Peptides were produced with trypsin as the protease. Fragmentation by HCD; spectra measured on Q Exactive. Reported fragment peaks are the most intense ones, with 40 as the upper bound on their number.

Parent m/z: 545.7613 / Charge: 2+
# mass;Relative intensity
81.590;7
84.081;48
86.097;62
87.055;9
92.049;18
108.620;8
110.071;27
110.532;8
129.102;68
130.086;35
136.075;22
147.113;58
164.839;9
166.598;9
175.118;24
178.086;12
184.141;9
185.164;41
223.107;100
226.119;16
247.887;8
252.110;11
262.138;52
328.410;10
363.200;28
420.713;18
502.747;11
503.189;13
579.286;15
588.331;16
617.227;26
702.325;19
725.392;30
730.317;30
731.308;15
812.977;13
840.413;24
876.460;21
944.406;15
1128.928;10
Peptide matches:
1. SYDHNLVDK | 99%
Modified residues: none
Error: -1.0 ppm
Share of listed intensity explained: 71%
Bond coverage: 7 of 8
Labelled peaks: Imm-K-NH3 at 84.081, Imm-L/I at 86.097, Imm-N at 87.055, Imm-H at 110.071, y1-H2O at 129.102, y1-NH3 at 130.086, Imm-Y at 136.075, y1 at 147.113, a2 at 223.107, int(HN) at 252.110, y2 at 262.138, y6++ at 363.200, y7++ at 420.713, b4 at 503.189, y5 at 588.331, b5 at 617.227, y6 at 725.392, b6 at 730.317, y7 at 840.413, b8 at 944.406